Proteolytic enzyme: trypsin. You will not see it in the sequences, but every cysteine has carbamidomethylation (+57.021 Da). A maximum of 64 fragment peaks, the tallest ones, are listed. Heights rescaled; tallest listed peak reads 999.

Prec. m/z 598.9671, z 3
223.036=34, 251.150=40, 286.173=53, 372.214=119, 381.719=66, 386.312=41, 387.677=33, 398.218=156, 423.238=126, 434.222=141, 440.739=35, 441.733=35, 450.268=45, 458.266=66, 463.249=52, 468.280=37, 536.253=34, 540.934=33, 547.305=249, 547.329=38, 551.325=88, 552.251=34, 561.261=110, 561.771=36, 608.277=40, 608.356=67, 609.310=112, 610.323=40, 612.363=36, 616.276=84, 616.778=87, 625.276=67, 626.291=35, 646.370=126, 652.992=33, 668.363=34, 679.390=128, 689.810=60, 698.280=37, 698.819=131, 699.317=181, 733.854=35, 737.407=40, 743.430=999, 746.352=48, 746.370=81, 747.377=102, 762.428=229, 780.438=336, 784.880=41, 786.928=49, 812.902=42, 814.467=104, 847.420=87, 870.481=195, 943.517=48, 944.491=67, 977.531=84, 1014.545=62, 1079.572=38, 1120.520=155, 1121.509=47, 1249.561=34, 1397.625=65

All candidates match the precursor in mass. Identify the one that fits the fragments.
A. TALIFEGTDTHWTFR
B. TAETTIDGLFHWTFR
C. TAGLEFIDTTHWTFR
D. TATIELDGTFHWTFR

Chosen: A (TALIFEGTDTHWTFR). Matched b and y ions: 9 for A, 5 for B, 4 for C and 4 for D.

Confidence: 0.99
Peak annotations:
| m/z | ion |
|---|---|
| 423.238 | y3 +TFR |
| 609.310 | y4 +W |
| 746.370 | y5 +H |
| 847.420 | y6 +T |
| 1120.520 | y9 +GTD |
| 1249.561 | y10 +E |
| 625.276 | y10++ |
| 698.819 | y11++ +F |
| 286.173 | b3 +TAL |
| 552.251 | y9-NH3++ |
| 616.276 | y10-H2O++ |
| 616.778 | y10-NH3++ |
| 689.810 | y11-H2O++ |
| 746.352 | y12-H2O++ |
| 699.317 | y11++ M+1 |